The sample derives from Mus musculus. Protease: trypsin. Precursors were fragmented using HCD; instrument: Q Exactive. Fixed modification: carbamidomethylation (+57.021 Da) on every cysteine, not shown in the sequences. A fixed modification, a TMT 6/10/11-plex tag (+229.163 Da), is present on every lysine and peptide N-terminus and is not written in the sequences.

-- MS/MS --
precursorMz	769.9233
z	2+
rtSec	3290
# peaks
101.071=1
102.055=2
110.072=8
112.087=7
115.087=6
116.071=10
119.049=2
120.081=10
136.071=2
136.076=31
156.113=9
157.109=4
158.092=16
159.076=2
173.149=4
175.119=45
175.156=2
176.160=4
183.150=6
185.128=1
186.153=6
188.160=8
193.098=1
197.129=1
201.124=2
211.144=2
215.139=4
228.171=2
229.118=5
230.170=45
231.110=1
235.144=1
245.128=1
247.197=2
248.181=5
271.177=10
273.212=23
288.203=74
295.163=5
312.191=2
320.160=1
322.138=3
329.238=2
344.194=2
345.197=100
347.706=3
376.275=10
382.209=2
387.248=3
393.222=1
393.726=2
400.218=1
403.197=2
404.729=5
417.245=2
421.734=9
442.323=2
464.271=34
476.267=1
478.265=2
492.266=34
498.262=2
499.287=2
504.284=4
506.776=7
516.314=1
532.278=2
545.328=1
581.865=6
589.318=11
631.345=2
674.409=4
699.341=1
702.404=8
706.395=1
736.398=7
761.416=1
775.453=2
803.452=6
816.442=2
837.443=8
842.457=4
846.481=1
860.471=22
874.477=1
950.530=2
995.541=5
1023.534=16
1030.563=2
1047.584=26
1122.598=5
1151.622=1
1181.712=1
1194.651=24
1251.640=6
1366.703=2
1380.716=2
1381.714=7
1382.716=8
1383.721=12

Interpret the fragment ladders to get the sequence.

Precursor m/z 769.9233 at 2+ works out to 1537.832 Da neutral mass.

y ladder, read from the C-terminal end, beginning with water plus a proton (19.018):
y1 175.119: +156.101 = R
y2 288.203: +113.084 = L/I
y3 417.245: +129.042 = E
y4 516.314: +99.069 = V
y6 736.398: +220.084 = a mass that would fit G + Y
y7 837.443: +101.045 = T
y8 950.530: +113.087 = L/I
y9 1047.584: +97.054 = P
y10 1194.651: +147.067 = F
Step from the final y ion to the whole peptide (MH+): 344.19 = D with the terminal +229.16

b series (read from the N-terminus; start 1.007, a proton):
b1 345.197: +344.190 = D with the terminal +229.16
b2 492.266: +147.069 = F
b3 589.318: +97.052 = P
b4 702.404: +113.086 = L/I
b5 803.452: +101.048 = T
b6 860.471: +57.019 = G
b7 1023.534: +163.063 = Y
b8 1122.598: +99.064 = V
b9 1251.640: +129.042 = E
From the last b ion to the whole peptide (MH+, less water): 269.19 = a mass that would fit L/I + R

The assignment is DFPLTGYVELR, and calculation gives its mass as 1537.834 Da. Telling L from I takes more than these masses.

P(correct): 0.99
Assigned peaks:
ion	m/z
b1	345.197
y2	288.203
y1	175.119
tag ion	230.170
b2	492.266
a2	464.271
imm Y	136.076
y9	1047.584
y10	1194.651
b6	860.471
y1-NH3	158.092
b7	1023.534
b3	589.318
imm F	120.081
y2-NH3	271.177
y7	837.443
b4	702.404
y6	736.398
imm R-NH3	112.087
PL-CO internal	183.150
b5	803.452
b9	1251.640
a7	995.541
VE internal	229.118
b8	1122.598
a4	674.409
LT internal	215.139
y1-H2O	157.109
b6-H2O	842.457
TGY internal	322.138
PL internal	211.144
a5	775.453
PLTGY internal	532.278
TG internal	159.076
y8	950.530
VE-CO internal	201.124
PLT internal	312.191
y3	417.245
y4-NH3	499.287
PLTGYV internal	631.345
imm E	102.055
y9-NH3	1030.563
FP internal	245.128
LT-H2O internal	197.129
y4	516.314
GYV internal	320.160
precursor-NH3++	761.416
y3-NH3	400.218